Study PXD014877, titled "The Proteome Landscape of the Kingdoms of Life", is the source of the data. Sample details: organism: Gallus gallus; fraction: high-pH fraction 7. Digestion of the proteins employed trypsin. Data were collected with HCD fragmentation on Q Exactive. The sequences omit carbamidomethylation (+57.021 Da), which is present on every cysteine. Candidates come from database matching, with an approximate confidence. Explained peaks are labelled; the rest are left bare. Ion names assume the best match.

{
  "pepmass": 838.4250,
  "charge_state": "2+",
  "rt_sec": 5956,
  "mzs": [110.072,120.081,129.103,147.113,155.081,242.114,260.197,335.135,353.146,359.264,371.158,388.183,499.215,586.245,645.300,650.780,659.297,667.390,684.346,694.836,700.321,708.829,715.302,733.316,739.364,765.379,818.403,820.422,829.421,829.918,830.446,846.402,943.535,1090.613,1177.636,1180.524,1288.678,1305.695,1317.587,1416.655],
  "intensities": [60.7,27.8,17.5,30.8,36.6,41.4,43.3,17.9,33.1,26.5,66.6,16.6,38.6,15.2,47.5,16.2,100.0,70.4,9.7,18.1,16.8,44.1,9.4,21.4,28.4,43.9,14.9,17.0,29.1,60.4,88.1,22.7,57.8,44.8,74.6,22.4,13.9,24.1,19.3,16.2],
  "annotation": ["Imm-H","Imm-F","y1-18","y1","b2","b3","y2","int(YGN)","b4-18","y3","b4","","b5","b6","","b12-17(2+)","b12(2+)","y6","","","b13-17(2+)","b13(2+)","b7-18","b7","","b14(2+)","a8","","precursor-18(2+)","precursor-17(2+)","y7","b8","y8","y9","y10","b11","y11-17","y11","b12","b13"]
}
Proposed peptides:
1. PGSEQSFLYGNHVLK - high, 99%
Modified residues: none; Error: -0.7 ppm; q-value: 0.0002; From protein: 60S ribosome subunit biogenesis protein NIP7 homolog (NIP7, A0A8V0Y567); Neutral mass: 1674.835 Da; Residues whose order the peaks leave open: P1-G2, G10-N11